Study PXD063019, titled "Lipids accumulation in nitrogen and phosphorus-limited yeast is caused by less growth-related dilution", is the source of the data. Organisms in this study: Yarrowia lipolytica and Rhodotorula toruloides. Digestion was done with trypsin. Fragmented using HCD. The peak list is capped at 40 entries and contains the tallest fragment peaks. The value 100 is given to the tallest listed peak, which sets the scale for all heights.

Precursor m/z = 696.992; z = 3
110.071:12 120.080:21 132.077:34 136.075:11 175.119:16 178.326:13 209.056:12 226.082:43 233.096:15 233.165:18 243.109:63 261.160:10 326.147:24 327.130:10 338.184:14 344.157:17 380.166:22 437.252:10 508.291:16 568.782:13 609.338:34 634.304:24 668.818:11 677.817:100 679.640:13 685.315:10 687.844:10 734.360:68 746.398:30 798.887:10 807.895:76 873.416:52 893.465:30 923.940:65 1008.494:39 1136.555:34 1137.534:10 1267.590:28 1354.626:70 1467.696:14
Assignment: NQTMFISMQDFHTAVYR
Posterior probability: 99%
Modifications: none
Elemental formula: C92H137N25O27S2
Backbone bonds with an ion: 15 of 16
Precursor neutral mass: 2087.954 Da
Annotated peaks: 677.817 (y11++); 807.895 (y13++); 1354.626 (y11); 734.360 (y12++); 923.940 (y15++); 243.109 (b2); 873.416 (y14++); 226.082 (b2-NH3); 1008.494 (y8); 1136.555 (y9); 609.338 (y5); 746.398 (y6); 893.465 (y7); 1267.590 (y10); 634.304 (y10++); 326.147 (b3-H2O); 380.166 (int. TMF); 120.080 (imm F); 233.165 (int. FI-CO); 344.157 (b3); 175.119 (y1); 508.291 (y4); 233.096 (int. TM); 338.184 (y2); 1467.696 (y12); 568.782 (y9++); 110.071 (imm H); 668.818 (y11-H2O++); 136.075 (imm Y); 798.887 (y13-H2O++); 437.252 (y3); 327.130 (b3-NH3); 261.160 (int. FI)